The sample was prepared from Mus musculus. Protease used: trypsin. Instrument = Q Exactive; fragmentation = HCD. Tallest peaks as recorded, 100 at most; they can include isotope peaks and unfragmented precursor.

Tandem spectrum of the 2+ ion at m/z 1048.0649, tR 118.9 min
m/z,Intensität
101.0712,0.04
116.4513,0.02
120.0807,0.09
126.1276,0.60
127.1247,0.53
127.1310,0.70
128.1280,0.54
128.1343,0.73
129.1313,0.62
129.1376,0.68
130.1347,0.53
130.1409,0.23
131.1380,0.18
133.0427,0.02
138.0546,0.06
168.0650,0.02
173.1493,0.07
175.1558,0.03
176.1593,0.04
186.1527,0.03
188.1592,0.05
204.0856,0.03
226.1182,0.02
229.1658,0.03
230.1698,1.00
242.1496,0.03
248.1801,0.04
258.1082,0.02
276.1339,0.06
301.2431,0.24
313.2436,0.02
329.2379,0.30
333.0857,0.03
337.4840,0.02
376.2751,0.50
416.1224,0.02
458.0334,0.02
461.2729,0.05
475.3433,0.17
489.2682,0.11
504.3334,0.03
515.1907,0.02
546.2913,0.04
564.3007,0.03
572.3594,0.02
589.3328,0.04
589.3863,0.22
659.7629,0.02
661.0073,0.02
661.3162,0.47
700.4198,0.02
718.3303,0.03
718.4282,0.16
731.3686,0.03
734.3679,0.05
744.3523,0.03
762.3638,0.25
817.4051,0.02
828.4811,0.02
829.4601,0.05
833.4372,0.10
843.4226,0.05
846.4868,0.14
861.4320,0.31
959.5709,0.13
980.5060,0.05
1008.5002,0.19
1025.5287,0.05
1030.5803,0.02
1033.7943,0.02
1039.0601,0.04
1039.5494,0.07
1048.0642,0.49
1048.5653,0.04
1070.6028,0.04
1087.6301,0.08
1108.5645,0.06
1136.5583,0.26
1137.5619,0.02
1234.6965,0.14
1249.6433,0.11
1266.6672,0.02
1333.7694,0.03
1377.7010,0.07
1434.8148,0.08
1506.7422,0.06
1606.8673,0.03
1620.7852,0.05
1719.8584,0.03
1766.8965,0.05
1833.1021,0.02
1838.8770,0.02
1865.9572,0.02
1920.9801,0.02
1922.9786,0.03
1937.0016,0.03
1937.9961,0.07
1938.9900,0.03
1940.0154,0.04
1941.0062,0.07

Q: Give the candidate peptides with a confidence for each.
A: (tmt)-VC(cam)GDTVFQLQENVK(tmt) [confident]

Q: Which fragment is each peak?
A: 230.1698 -> intact tag | 128.1343 -> reporter | 127.1310 -> reporter | 129.1376 -> reporter | 129.1313 -> reporter | 126.1276 -> reporter | 128.1280 -> reporter | 130.1347 -> reporter | 127.1247 -> reporter | 376.2751 -> y1+ | 1048.0642 -> p++ | 661.3162 -> b4+ | 861.4320 -> b6+ | 329.2379 -> b1+ | 1136.5583 -> b8+ | 762.3638 -> b5+ | 301.2431 -> a1+ | 130.1409 -> reporter | 589.3863 -> y3+ | 1008.5002 -> b7+ | 131.1380 -> reporter | 475.3433 -> y2+ | 718.4282 -> y4+ | 1234.6965 -> y8+ | 846.4868 -> y5+ | 959.5709 -> y6+ | 1249.6433 -> b9+ | 489.2682 -> b2+ | 833.4372 -> a6+ | 120.0807 -> F immonium | 1087.6301 -> y7+ | 1434.8148 -> y10+ | 1039.5494 -> p-NH3++ | 1377.7010 -> b10+ | 276.1339 -> FQ internal | 1108.5645 -> a8+ | 1506.7422 -> b11+ | 1620.7852 -> b12+ | 1766.8965 -> y13+ | 980.5060 -> a7+ | 461.2729 -> a2+ | 734.3679 -> a5+ | 829.4601 -> y5-NH3+ | 843.4226 -> b6-H2O+ | 101.0712 -> Q immonium | 546.2913 -> b3+ | 1070.6028 -> y7-NH3+ | 1039.0601 -> p-H2O++ | 1048.5653 -> p++ M+1 | 242.1496 -> QL internal | 1719.8584 -> b13+ | 1333.7694 -> y9+ | 744.3523 -> b5-H2O+ | 1606.8673 -> y12+ | 333.0857 -> C(cam)GD internal | 700.4198 -> y4-H2O+ | 258.1082 -> QE internal | 133.0427 -> C(cam) immonium | 572.3594 -> y3-NH3+ | 828.4811 -> y5-H2O+ | 1137.5619 -> b8+ M+1

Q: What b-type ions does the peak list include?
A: b1, b2, b3, b4, b5, b6, b7, b8, b9, b10, b11, b12 and b13.

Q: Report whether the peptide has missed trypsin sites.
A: None were missed.